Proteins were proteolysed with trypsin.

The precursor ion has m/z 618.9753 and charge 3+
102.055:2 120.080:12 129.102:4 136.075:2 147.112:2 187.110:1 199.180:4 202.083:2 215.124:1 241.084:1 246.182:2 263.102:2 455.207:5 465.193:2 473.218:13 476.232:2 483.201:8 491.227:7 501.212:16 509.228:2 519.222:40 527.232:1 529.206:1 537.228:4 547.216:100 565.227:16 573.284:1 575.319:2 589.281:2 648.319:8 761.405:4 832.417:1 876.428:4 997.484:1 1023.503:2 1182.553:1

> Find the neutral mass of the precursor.
The m/z less the proton mass (1.00728), all multiplied by 3, is 1853.904 Da.

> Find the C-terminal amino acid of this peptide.
Lysine [K].

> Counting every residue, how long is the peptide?
16 residues long.

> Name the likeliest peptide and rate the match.
1. IISNFQEFDLTADDVK - 99%

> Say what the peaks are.
imm(E) (102.055); imm(F) (120.080); y1-H2O+ (129.102); y1+ (147.112); a2+ (199.180); y2+ (246.182); y4+ (476.232); b5+ (575.319); y6+ (648.319); y7+ (761.405); b7+ (832.417); y8+ (876.428); y9+ (1023.503)